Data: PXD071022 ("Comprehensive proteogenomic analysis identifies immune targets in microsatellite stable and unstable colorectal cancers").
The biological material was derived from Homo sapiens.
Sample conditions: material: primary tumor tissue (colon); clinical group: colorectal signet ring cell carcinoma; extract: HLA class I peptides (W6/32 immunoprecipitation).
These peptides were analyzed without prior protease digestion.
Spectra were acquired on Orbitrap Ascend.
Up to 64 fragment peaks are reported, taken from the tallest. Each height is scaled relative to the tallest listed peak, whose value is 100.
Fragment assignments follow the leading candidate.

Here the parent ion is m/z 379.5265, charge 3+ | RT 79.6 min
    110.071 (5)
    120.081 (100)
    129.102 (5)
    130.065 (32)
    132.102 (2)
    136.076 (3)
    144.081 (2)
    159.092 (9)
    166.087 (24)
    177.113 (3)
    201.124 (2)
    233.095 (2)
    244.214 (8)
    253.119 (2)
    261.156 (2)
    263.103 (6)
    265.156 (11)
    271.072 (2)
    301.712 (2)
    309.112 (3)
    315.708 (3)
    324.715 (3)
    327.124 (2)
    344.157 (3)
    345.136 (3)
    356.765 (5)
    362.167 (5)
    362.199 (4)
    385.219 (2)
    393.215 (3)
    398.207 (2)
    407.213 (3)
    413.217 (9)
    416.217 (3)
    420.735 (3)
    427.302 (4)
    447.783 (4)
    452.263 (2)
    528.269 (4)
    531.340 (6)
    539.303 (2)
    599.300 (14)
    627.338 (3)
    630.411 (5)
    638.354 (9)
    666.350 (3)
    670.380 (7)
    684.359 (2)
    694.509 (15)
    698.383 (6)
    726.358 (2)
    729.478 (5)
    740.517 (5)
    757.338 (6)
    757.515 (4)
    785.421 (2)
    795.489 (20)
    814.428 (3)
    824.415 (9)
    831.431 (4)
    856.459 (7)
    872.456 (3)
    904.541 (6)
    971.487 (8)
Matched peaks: 166.087 [y1] | 253.119 [y2] | 831.431 [y6] | 416.217 [y6 2+] | 599.300 [b5] | 971.487 [b8] | 407.213 [y6-H2O 2+] | 528.269 [int. SFHR] | 110.071 [imm(H)] | 120.081 [imm(F)] | 159.092 [imm(W)]
Sequence: ASFHRVWSF
Reliability: 99%
Runners-up: n/a
PTMs: none; Formula: C55H73N15O12; Precursor mass error: +1.2 ppm; Explained intensity: 39%; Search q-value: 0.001; Protein match: Anaphase-promoting complex subunit 4 (ANAPC4, Q9UJX5); Position in protein: 50-58; Protein's organism: Homo sapiens; Neutral mass: 1135.558 Da; Residues the ladder does not order: A1-F3, H4-R5, V6-W7